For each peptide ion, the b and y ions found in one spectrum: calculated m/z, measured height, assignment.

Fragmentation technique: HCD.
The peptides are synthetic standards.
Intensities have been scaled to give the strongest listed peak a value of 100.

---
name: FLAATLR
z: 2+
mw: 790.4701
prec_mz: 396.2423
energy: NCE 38
peakList:
  175.119: 100  # y1
  261.160: 7  # b2
  288.203: 12  # y2
  389.251: 7  # y3
  460.288: 12  # y4
  531.325: 73  # y5
  644.409: 11  # y6

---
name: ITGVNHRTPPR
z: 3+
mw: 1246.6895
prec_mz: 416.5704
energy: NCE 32
peakList:
  175.119: 5  # y1
  215.139: 4  # b2
  369.224: 7  # y3
  382.220: 4  # y6(2+)
  439.241: 5  # y7(2+)
  470.272: 4  # y4
  488.775: 3  # y8(2+)
  517.286: 65  # y9(2+)
  567.810: 100  # y10(2+)

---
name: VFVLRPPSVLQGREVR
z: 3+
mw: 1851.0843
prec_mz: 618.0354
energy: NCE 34
peakList:
  175.119: 78  # y1
  247.144: 68  # b2
  274.187: 89  # y2
  346.213: 14  # b3
  403.230: 5  # y3
  570.828: 6  # y10(2+)
  615.398: 21  # b5
  616.353: 10  # y5
  619.354: 100  # y11(2+)
  725.438: 23  # b13(2+)
  744.411: 11  # y6
  789.959: 77  # b14(2+)
  803.481: 15  # y14(2+)
  839.494: 14  # b15(2+)
  896.535: 10  # b8
  995.604: 10  # b9

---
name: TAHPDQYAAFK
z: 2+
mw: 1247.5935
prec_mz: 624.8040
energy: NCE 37
peakList:
  147.113: 47  # y1
  173.092: 4  # b2
  294.181: 42  # y2
  310.151: 100  # b3
  325.648: 2  # b6(2+)
  365.218: 22  # y3
  436.255: 22  # y4
  442.698: 2  # b8(2+)
  470.232: 11  # y8(2+)
  522.231: 6  # b5
  538.762: 18  # y9(2+)
  599.319: 14  # y5
  650.289: 19  # b6
  727.377: 16  # y6
  813.353: 18  # b7
  842.404: 14  # y7
  884.390: 21  # b8
  939.457: 94  # y8
  955.427: 15  # b9
  1076.516: 2  # y9
  1102.495: 2  # b10

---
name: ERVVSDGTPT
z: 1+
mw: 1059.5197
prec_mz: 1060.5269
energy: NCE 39
peakList:
  217.118: 45  # y2
  286.151: 34  # b2
  318.166: 2  # y3
  385.219: 10  # b3
  484.288: 7  # b4
  571.320: 8  # b5
  686.347: 100  # b6
  743.368: 5  # b7
  844.416: 4  # b8
  931.484: 7  # y9
  941.469: 4  # b9